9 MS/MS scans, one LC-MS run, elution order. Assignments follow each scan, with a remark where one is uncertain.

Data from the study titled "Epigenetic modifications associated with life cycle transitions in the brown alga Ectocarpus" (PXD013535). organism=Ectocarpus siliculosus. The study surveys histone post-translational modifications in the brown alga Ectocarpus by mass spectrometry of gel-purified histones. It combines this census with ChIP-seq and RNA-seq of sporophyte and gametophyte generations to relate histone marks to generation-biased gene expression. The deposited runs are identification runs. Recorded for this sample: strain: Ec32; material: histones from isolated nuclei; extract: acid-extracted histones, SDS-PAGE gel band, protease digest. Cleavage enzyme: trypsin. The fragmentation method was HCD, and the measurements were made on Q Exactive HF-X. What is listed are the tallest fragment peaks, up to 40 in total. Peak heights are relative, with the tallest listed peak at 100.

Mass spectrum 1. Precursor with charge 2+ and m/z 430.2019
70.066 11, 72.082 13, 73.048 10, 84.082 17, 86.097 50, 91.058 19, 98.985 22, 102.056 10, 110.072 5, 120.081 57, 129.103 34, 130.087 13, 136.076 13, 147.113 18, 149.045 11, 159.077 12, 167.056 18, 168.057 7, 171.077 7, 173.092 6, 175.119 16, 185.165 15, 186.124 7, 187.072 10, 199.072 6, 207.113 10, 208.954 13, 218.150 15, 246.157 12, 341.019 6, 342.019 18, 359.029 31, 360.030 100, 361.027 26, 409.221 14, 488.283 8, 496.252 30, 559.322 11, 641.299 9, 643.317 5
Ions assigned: a1 at 102.056, imm. F at 120.081, imm. Y at 136.076, y1 at 175.119, b2-H2O at 199.072, y2 at 246.157, y3 at 409.221, y4 at 496.252, y5 at 643.317
Assignment: ESFSYAR 95%
Explained intensity: 23%
Measured neutral mass: 858.389 Da

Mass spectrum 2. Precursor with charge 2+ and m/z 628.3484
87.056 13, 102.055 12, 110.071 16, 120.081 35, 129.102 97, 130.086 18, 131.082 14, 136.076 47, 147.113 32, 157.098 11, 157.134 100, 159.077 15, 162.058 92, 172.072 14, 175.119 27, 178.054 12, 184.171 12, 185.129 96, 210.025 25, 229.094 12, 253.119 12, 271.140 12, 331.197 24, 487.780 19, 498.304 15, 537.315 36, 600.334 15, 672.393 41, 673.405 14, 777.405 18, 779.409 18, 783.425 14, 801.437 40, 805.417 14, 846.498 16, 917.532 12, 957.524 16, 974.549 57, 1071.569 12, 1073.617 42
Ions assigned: imm. N at 87.056, imm. E at 102.055, y1-H2O at 129.102, y1-NH3 at 130.086, y1 at 147.113, a2 at 157.134, b2 at 185.129, int. NGV at 271.140, y6 at 672.393, y7-H2O at 783.425, y7 at 801.437, y9 at 957.524, y10 at 1071.569
Assignment: LANGVQ[Deamidated]PTEVVK 90%
Explained intensity: 44%
Measured neutral mass: 1254.682 Da

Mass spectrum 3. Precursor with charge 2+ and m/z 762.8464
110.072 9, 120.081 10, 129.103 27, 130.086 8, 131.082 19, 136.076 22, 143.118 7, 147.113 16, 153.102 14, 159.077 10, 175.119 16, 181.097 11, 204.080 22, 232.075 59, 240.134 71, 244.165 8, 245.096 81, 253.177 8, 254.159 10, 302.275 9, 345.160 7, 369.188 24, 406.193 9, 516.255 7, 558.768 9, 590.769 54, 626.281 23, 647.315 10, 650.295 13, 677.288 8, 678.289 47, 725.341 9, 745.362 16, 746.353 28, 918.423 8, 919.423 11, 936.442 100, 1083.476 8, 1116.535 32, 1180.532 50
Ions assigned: y1-H2O at 129.103, y1-NH3 at 130.086, imm. Y at 136.076, y1 at 147.113, a2 at 204.080, b2 at 232.075, int. PM[Oxidation] at 245.096, b3 at 345.160, y4 at 406.193, y11-CH4SO^2+ at 558.768, y11^2+ at 590.769, y6 at 626.281, y12^2+ at 647.315, y7 at 725.341, y9-H2O at 918.423, y9-NH3 at 919.423, y9 at 936.442, y10 at 1083.476, y11-CH4SO at 1116.535, y11 at 1180.532
Assignment: GC[Propionamide]LPM[Oxidation]PNVGYGSDK 75% or other 25%
Measured neutral mass: 1523.678 Da

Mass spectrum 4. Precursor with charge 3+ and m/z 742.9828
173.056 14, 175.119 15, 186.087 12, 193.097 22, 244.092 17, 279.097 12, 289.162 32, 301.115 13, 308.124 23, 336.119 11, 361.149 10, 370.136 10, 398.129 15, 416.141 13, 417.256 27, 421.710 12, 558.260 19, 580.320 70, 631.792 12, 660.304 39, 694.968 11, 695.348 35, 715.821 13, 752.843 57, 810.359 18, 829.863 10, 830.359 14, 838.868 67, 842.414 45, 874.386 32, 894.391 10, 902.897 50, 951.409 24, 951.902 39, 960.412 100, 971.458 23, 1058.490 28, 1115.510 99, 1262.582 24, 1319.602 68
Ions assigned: int. N[Deamidated]G at 173.056, y1 at 175.119, int. GQ at 186.087, int. N[Deamidated]GA at 244.092, int. YN[Deamidated] at 279.097, y2 at 289.162, int. DGQ at 301.115, b3 at 308.124, int. GYN[Deamidated] at 336.119, y3 at 417.256, y6^2+ at 421.710, y9^2+ at 558.260, y4 at 580.320, y10^2+ at 631.792, y11^2+ at 660.304, y19^3+ at 694.968, y5 at 695.348, y12-NH3^2+ at 715.821, y13^2+ at 752.843, y14^2+ at 810.359, y15-H2O^2+ at 829.863, y15-NH3^2+ at 830.359, y15^2+ at 838.868, y6 at 842.414, y16^2+ at 874.386, y17-NH3^2+ at 894.391, y17^2+ at 902.897, y18-H2O^2+ at 951.409, y18-NH3^2+ at 951.902, y18^2+ at 960.412, y7 at 971.458, y8 at 1058.490, y9 at 1115.510, y10 at 1262.582, y11 at 1319.602
Assignment: SGYN[Deamidated]GAGDGQGFGSEFDYKNR 99%
Explained intensity: 94%
Measured neutral mass: 2225.927 Da

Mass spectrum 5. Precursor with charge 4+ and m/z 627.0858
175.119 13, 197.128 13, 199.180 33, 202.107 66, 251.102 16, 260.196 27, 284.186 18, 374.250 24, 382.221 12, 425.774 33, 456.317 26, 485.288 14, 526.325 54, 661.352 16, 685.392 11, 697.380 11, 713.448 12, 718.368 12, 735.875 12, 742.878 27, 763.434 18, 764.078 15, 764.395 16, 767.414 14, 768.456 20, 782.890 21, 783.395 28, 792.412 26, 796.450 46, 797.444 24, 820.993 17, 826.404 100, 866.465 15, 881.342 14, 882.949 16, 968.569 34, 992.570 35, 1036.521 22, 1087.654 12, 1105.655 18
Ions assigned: y6^2+ at 382.221, y12^2+ at 713.448, y6 at 763.434, y14^2+ at 820.993, y9 at 1087.654
Assignment: DAWDYNVNTPLKPVKPVYKKE via the M+1 peak 60% or other 40%
Measured neutral mass: 2504.314 Da (M+1 peak)

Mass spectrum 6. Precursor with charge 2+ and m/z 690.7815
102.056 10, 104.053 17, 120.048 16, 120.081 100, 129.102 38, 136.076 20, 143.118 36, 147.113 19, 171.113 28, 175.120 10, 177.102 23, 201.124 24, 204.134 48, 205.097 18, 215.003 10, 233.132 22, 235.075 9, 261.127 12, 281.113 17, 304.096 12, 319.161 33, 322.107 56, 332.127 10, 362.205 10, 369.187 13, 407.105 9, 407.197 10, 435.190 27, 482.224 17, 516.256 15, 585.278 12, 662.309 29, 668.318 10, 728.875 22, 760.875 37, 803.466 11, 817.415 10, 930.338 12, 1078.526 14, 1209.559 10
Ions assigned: imm. E at 102.056, imm. F at 120.081, y2 at 281.113, b9 at 930.338
Assignment: QEENEAGGDLGFD 50% or other 50%
Measured neutral mass: 1379.548 Da

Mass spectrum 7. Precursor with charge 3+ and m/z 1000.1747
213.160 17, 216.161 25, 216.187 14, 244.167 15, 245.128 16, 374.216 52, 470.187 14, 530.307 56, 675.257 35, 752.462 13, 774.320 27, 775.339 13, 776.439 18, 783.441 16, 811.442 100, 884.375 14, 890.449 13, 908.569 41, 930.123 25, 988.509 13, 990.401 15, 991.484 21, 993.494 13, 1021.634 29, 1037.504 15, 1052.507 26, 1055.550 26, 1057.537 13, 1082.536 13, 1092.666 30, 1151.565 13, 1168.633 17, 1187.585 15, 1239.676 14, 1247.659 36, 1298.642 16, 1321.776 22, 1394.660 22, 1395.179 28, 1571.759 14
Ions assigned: y4 at 374.216, y6 at 530.307, y8 at 776.439, a9 at 783.441, b9 at 811.442, y10-CH4SO at 988.509, y20-NH3^2+ at 1037.504, y10 at 1052.507, b11 at 1055.550, y11 at 1151.565, b12 at 1168.633, b13 at 1239.676, y12 at 1298.642, y15 at 1571.759
Assignment: RAVAGEAGVPFIATSGSEFVEM[Oxidation]FVGVGAAR 90%
Explained intensity: 42%
Measured neutral mass: 2997.502 Da

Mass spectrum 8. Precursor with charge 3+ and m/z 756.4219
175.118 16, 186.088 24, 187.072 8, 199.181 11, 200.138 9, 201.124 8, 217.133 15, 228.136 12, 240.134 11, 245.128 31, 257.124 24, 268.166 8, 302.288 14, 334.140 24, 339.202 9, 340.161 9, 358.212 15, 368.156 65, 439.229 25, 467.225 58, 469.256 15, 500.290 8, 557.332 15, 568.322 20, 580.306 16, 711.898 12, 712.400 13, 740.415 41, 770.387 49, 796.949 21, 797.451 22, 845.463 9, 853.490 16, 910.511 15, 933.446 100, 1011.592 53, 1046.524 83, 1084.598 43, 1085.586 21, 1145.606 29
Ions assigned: b2 at 187.072, b3 at 334.140, y12^2+ at 711.898, y12^2+ isotope at 712.400, y13^2+ at 740.415, y14^2+ at 796.949, y14^2+ isotope at 797.451, y15^2+ at 853.490, y16^2+ at 910.511, y9 at 1084.598
Assignment: ADFINLLGPLQPILEREAEK via the M+1 peak 90%
Explained intensity: 22%
Measured neutral mass: 2266.244 Da (M+1 peak)

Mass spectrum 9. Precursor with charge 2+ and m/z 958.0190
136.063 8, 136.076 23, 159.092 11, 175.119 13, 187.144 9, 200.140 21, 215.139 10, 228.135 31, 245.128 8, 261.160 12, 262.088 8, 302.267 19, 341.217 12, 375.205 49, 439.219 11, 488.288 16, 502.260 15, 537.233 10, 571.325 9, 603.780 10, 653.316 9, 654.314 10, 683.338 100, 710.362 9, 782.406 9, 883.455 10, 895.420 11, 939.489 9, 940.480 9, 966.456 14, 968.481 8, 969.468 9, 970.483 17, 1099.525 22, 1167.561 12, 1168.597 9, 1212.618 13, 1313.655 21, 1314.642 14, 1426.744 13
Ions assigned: imm. Y at 136.076, int. LT-CO at 187.144, a2 at 200.140, int. LT at 215.139, b2 at 228.135, int. PF at 245.128, int. LF at 261.160, b3 at 375.205, y3 at 439.219, b4 at 488.288, int. PFYE at 537.233, y5 at 683.338, y6 at 782.406, y7 at 883.455, y8 at 970.483, y9 at 1099.525, y10 at 1212.618, y11 at 1313.655, y12 at 1426.744
Assignment: NLFLLTLESTVPFYEK via the M+1 peak 99%
Explained intensity: 64%
Measured neutral mass: 1914.023 Da (M+1 peak)